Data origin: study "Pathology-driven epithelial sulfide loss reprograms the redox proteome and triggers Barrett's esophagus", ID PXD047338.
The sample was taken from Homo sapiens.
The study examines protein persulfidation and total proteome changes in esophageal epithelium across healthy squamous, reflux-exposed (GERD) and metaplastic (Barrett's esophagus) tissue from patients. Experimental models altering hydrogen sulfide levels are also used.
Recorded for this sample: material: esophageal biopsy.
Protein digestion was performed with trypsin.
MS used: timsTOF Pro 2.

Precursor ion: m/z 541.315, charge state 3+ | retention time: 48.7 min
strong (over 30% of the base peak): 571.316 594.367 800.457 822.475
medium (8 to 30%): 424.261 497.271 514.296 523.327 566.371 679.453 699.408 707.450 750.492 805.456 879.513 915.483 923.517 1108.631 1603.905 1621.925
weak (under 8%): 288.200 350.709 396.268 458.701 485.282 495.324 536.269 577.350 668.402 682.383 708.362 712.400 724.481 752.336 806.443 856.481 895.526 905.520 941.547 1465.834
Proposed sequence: RPVAVALDTKGPEIR (prob. 0.99)
Modified residues: none
Molecular formula: C71H124N22O21
Matched intensity: 85%
Bond coverage: 10 of 14
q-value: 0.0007
Protein: Pyruvate kinase PKM (PKM, P14618)
Protein positions: 106-120
Termini: one end was not made by the enzyme
Residues the ladder does not order: P2-A4, P12-E13, I14-R15
Explained peaks: 822.475 is b(8), 571.316 is y(5), 594.367 is b(6), 800.457 is y(7), 699.408 is y(6), 1621.925 is parent, 523.327 is b(5), 915.483 is y(8), 923.517 is b(9), 707.450 is b(7), 566.371 is a(6), 514.296 is y(4), 679.453 is a(7), 1108.631 is b(11), 424.261 is b(4), 805.456 is b(8)-NH3, 497.271 is y(4)-NH3, 905.520 is b(9)-H2O, 577.350 is b(6)-NH3, 1465.834 is y(14), 288.200 is y(2), 682.383 is y(6)-NH3, 895.526 is a(9), 396.268 is a(4)